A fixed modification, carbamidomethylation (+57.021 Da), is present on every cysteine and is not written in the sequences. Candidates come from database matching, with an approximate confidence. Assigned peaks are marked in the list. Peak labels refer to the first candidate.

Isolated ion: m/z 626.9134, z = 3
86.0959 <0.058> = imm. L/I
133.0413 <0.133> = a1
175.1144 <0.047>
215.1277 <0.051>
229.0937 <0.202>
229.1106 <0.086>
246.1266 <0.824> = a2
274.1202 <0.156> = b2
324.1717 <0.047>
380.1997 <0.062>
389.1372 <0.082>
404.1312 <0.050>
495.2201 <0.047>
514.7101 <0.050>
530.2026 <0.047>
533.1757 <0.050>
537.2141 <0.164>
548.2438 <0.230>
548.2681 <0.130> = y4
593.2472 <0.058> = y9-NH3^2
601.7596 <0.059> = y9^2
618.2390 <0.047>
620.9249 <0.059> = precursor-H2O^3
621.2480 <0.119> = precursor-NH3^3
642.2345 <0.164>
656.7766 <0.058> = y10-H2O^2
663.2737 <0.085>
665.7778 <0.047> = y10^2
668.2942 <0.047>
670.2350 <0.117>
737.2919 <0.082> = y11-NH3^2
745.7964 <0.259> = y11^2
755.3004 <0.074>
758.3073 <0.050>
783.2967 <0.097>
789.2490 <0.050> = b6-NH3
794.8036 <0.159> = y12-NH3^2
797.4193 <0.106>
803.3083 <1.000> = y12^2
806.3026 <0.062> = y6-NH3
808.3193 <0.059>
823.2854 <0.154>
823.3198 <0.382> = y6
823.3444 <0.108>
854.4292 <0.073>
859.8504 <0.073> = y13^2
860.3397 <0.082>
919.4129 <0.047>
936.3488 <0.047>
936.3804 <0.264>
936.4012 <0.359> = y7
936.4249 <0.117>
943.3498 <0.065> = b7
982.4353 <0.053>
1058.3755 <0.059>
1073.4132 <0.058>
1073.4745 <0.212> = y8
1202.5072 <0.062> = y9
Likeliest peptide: CLDCQEHLCDNCVR
ID confidence: 99%
Mods: only the fixed ones | Mass error: -5.0 ppm | Matched intensity: 59% | Backbone bonds with an ion: 9 of 13 | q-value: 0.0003 | Order taken from the database: C9-D10, N11-R14

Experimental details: The biological source of the sample is Homo sapiens. Sample conditions: strain: 201B7 induced pluripotent stem cell line (passage 32); material: cell lysate tryptic digest. Enzyme: trypsin. Measured on TripleTOF 5600.